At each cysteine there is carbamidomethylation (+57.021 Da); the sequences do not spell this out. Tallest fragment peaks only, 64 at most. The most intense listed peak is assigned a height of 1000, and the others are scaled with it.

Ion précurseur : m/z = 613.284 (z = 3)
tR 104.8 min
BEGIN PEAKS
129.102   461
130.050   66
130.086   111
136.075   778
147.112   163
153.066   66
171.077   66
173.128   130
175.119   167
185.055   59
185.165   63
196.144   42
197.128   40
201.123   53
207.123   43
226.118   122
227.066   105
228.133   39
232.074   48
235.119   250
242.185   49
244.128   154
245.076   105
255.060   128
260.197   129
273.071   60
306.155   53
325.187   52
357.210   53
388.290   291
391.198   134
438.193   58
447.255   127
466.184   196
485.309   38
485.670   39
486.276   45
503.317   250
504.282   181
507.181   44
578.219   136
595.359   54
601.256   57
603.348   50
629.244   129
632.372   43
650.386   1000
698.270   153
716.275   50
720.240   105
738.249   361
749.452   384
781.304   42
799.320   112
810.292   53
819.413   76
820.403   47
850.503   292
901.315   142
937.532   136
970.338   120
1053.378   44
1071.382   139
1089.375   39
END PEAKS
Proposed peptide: (+42.01)-DDPHACYSTVFDKLK (confidence 90%)
Formula: C81H120N20O27S | Calculated mass: 1836.8353 Da | Bond coverage: 12 of 14 | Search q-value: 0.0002 | Source protein: Albumin (ALB, P02769) | Residues: 387-401 | Species: Bos taurus | Observed mass: 1836.830 Da | Residues whose order the peaks leave open: D1-D2, P3-H4
Assignments:
y5	650.39
Imm-Y	136.08
y1-H2O	129.10
y6	749.45
b6	738.25
y7	850.50
y3	388.29
int(PH)	235.12
y4	503.32
int(PHAC)	466.18
int(FDKL)	504.28
y1	147.11
int(DK)	244.13
b7	901.32
b9-H2O	1071.38
b5	578.22
y8	937.53
int(FDK)	391.20
int(TV-CO)	173.13
y2	260.20
int(PHACY)	629.24
b2-H2O	255.06
b8-H2O	970.34
y1-NH3	130.09
a2	245.08
b6-H2O	720.24
a1	130.05
b2	273.07
int(DKL)	357.21
int(PHA)	306.16
int(TV)	201.12
int(PHACYS)	716.28
y2-H2O	242.19
int(AC)	232.07
b4	507.18
y5-H2O	632.37
int(PH-CO)	207.12
b8-H2O^2	485.67
y4-H2O	485.31

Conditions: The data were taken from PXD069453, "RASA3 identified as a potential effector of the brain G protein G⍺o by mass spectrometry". Organism of origin: Mus musculus. Sample conditions: material: whole brain lysate immunoprecipitate; treatment: anti-Gαo IP, GTPγS; dose: 100 µM nucleotide; extract: gel plug in-gel tryptic digest. The digest was prepared with trypsin. Instrument: Q Exactive Plus (fragmentation by HCD).